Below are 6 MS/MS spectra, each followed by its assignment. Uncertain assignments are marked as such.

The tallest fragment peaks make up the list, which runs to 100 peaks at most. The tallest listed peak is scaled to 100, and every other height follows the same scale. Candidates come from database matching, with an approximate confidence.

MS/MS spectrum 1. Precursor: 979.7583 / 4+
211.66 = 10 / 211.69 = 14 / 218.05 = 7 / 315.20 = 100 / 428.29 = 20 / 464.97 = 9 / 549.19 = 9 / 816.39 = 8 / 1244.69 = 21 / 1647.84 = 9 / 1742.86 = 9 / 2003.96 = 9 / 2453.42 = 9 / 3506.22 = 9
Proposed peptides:
1) SVNADTVFILPNNSNIIM(+15.99)AANQAASVVDEQVFVIPAK: 60%
2) something unlisted: 40%
Peak labels: 315.20 [y3+], 428.29 [y4+], 816.39 [b8-H2O+], 1244.69 [y11+]

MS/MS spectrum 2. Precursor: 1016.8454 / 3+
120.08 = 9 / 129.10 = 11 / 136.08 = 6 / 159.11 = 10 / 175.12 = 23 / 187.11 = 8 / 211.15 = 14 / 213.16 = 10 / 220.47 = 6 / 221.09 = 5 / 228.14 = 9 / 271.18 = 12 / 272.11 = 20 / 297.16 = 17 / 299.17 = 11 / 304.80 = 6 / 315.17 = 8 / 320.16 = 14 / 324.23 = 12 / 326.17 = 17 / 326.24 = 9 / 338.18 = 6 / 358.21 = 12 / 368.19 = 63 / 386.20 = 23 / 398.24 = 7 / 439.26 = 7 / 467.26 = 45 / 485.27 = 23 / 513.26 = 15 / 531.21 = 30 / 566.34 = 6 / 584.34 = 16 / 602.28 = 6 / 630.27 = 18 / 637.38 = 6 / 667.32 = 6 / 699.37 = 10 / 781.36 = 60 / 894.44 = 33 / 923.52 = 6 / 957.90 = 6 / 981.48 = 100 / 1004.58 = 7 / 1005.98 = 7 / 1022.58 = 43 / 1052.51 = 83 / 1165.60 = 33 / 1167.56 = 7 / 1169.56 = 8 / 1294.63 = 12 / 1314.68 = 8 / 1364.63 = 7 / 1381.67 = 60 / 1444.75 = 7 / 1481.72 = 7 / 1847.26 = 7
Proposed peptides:
1) SVAGAVVDPLLPC[+71.0371]M[+15.9949]QVSELASLNNNTYR: 90%
Peak labels: 136.08 [imm. Y], 159.11 [a2+], 175.12 [y1+], 187.11 [b2+], 211.15 [PL internal], 228.14 [QV internal], 272.11 [PC[+71.0371] internal], 297.16 [b4-H2O+], 299.17 [VAGA internal], 315.17 [b4+], 324.23 [PLL internal], 326.17 [DPL internal], 338.18 [y2+], 358.21 [a5+], 368.19 [b5-H2O+], 386.20 [b5+], 467.26 [b6-H2O+], 485.27 [b6+], 584.34 [b7+], 667.32 [y5+], 699.37 [b8+], 781.36 [y6+], 894.44 [y7+], 981.48 [y8+], 1004.58 [b11-H2O+], 1022.58 [b11+], 1052.51 [y9+], 1165.60 [y10+], 1294.63 [y11+], 1381.67 [y12+]

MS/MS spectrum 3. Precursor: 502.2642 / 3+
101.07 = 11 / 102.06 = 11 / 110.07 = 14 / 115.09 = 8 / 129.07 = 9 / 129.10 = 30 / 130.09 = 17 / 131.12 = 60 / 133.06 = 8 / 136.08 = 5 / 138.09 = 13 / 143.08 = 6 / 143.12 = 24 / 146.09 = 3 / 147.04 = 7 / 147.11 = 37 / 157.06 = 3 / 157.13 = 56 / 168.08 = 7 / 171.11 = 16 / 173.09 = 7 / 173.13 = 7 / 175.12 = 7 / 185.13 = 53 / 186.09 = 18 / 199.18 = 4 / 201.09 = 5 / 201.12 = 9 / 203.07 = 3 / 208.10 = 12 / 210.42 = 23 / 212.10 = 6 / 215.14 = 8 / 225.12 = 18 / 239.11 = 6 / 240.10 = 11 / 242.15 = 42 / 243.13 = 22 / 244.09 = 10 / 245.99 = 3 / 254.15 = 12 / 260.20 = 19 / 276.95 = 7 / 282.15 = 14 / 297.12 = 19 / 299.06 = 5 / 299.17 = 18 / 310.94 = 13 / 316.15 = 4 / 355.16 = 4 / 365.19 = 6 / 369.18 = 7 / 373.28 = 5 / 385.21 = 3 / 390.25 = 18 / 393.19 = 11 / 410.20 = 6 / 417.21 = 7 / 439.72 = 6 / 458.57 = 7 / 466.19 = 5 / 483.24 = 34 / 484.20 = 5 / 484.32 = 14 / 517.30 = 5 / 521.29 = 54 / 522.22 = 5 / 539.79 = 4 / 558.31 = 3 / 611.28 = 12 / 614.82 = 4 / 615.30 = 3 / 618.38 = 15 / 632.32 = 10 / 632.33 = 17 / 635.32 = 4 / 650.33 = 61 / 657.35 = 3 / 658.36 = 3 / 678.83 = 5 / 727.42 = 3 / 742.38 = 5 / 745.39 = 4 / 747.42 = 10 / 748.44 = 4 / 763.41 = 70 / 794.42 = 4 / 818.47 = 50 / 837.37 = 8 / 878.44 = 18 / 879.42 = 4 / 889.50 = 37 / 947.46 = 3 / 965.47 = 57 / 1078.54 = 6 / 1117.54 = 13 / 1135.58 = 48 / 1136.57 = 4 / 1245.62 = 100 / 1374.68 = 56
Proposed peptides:
1) IQQGLSDLEMSRK: 99%
Peak labels: 101.07 [imm. Q], 102.06 [imm. E], 129.10 [y1-H2O+], 130.09 [y1-NH3+], 143.12 [GL-CO internal], 147.11 [y1+], 171.11 [GL internal], 173.13 [LS-CO internal], 186.09 [QG internal], 201.12 [LS internal], 203.07 [SD internal], 215.14 [LE-CO internal], 225.12 [b2-NH3+], 242.15 [b2+], 243.13 [LE internal], 299.17 [QGL internal], 316.15 [LSD internal], 390.25 [y3+], 410.20 [b4-NH3+], 439.72 [y7++], 483.24 [y8++], 521.29 [y4+], 539.79 [y9++], 632.32 [y11++], 650.33 [y5+], 742.38 [b7+], 745.39 [y6-H2O+], 763.41 [y6+], 878.44 [y7+], 947.46 [y8-H2O+], 965.47 [y8+], 1078.54 [y9+], 1135.58 [y10+], 1245.62 [y11-H2O+], 1374.68 [y12-NH3+]

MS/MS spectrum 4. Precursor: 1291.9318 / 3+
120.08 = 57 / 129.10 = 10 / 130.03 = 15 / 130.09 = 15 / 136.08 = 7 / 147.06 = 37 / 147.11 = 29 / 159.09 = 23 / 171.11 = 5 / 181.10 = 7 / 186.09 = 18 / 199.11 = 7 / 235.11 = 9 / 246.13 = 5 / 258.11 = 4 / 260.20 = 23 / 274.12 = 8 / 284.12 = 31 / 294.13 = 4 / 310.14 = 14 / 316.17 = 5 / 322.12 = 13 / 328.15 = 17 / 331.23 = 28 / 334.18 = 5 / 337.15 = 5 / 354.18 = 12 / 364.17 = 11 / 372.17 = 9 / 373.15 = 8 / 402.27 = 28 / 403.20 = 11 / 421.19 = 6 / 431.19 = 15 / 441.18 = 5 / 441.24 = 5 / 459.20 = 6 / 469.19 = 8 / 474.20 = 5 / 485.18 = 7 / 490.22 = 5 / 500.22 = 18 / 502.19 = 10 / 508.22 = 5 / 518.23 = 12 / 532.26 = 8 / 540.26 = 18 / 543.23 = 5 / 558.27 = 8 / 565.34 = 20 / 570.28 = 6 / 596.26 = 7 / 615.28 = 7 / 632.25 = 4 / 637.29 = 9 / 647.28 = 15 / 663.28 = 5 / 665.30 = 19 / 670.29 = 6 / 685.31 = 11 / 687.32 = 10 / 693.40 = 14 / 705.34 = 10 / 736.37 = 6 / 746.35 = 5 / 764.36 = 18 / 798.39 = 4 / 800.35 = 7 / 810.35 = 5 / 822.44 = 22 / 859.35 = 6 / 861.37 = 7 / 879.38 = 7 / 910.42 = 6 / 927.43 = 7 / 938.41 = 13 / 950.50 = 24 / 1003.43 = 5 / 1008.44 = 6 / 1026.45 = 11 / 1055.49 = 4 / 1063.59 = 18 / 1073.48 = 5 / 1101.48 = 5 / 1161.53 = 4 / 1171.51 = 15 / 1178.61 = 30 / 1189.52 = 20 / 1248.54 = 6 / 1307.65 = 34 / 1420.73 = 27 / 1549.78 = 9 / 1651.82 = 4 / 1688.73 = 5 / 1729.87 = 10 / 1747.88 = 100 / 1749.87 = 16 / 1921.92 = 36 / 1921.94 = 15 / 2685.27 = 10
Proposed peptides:
1) GQWSVFC[+71.0371]FYPADFSFVC[+71.0371]PTELEDLQEQYAALK: 90%
Peak labels: 120.08 [imm. F], 129.10 [y1-H2O+], 130.09 [y1-NH3+], 136.08 [imm. Y], 147.11 [y1+], 159.09 [imm. W], 171.11 [PT-CO internal], 181.10 [PT-H2O internal], 186.09 [b2+], 199.11 [PT internal], 235.11 [FS internal], 258.11 [QE internal], 260.20 [y2+], 274.12 [WS internal], 284.12 [PAD internal], 294.13 [FC[+71.0371]-CO internal], 310.14 [PTE-H2O internal], 316.17 [SVF-H2O internal], 322.12 [FC[+71.0371] internal], 328.15 [PTE internal], 331.23 [y3+], 334.18 [SVF internal], 372.17 [b3+], 402.27 [y4+], 421.19 [VFC[+71.0371] internal], 431.19 [PADF internal], 441.24 [PTEL internal], 459.20 [b4+], 469.19 [FC[+71.0371]F internal], 485.18 [C[+71.0371]FY internal], 508.22 [SVFC[+71.0371] internal], 518.23 [PADFS internal], 540.26 [b5-H2O+], 558.27 [b5+], 565.34 [y5+], 570.28 [PTELE internal], 632.25 [FC[+71.0371]FY internal], 665.30 [PADFSF internal], 685.31 [PTELED internal], 687.32 [b6-H2O+], 693.40 [y6+], 705.34 [b6+], 822.44 [y7+], 861.37 [b7-H2O+], 879.38 [b7+], 950.50 [y8+], 1008.44 [b8-H2O+], 1026.45 [b8+], 1063.59 [y9+], 1161.53 [a9+], 1171.51 [b9-H2O+], 1178.61 [y10+], 1189.52 [b9+], 1307.65 [y11+], 1420.73 [y12+], 1549.78 [y13+], 1688.73 [b14-H2O+], 1729.87 [y15-H2O+], 1747.88 [y15+], 1921.92 [y16+], 2685.27 [y23+]

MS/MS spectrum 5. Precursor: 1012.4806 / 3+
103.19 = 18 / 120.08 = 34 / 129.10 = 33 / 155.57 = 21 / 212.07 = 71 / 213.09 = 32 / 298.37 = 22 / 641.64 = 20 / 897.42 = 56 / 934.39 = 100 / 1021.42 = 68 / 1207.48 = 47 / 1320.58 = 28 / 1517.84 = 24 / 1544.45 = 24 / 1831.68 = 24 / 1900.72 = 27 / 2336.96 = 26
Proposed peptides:
1) GAQTASHMIKPDLFFALDASPANDMSGDK: 60%
2) something unlisted: 40%
Peak labels: 120.08 [imm. F], 129.10 [y1-H2O+], 213.09 [PD internal], 897.42 [b9+], 934.39 [y9+], 1021.42 [y10+], 1207.48 [y12+], 1320.58 [y13+]

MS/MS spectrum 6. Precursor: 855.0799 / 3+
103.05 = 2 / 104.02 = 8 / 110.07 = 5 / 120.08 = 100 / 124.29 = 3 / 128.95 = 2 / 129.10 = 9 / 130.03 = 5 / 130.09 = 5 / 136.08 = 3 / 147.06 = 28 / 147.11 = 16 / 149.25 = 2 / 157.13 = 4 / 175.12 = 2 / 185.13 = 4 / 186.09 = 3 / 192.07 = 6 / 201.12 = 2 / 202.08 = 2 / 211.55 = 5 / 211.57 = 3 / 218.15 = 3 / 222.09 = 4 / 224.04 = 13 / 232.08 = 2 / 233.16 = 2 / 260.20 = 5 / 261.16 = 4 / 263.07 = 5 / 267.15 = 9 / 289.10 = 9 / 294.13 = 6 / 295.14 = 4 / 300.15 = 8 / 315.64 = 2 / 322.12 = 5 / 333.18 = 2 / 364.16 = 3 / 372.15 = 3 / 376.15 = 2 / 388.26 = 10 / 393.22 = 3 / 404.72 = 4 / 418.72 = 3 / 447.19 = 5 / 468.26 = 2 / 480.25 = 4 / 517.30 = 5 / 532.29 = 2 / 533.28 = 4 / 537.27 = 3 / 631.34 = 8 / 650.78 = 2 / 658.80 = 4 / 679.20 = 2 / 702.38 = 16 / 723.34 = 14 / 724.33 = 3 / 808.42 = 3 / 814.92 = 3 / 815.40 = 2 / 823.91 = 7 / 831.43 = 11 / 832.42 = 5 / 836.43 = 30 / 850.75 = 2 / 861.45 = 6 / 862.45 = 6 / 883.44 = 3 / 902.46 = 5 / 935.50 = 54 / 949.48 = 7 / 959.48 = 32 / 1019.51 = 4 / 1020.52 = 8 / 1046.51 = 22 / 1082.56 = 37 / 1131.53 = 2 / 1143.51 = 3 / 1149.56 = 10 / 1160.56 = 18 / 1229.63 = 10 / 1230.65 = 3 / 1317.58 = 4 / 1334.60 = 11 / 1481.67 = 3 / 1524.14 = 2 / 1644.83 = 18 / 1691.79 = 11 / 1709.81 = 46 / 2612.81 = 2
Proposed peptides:
1) LAAHSAGDLVFFC[+71.0371]NSGAEANEGAIK: 90%
Peak labels: 110.07 [imm. H], 120.08 [imm. F], 129.10 [y1-H2O+], 130.09 [y1-NH3+], 147.11 [y1+], 157.13 [a2+], 185.13 [b2+], 186.09 [AN internal], 202.08 [NS internal], 260.20 [y2+], 267.15 [b6-H2O++], 289.10 [C[+71.0371]N internal], 294.13 [FC[+71.0371]-CO internal], 295.14 [FF internal], 322.12 [FC[+71.0371] internal], 372.15 [ANEG internal], 388.26 [y4+], 393.22 [b4+], 418.72 [b9++], 468.26 [b10++], 480.25 [b5+], 517.30 [y5+], 533.28 [b6-H2O+], 631.34 [y6+], 658.80 [y13-H2O++], 702.38 [y7+], 723.34 [b8+], 831.43 [y8+], 836.43 [b9+], 902.46 [y9+], 935.50 [b10+], 959.48 [y10+], 1046.51 [y11+], 1082.56 [b11+], 1160.56 [y12+], 1229.63 [b12+], 1317.58 [y13-NH3+], 1334.60 [y13+], 1481.67 [y14+], 1709.81 [y16-H2O+]

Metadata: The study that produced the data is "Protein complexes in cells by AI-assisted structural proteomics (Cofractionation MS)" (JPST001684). Material from Bacillus subtilis subsp. subtilis str. 168 was analysed. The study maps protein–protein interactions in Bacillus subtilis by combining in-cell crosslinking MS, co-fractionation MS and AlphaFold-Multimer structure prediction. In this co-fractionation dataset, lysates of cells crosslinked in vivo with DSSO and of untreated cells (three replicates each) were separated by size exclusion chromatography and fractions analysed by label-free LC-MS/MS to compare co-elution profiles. Enzyme: trypsin. Spectra were acquired on Q Exactive.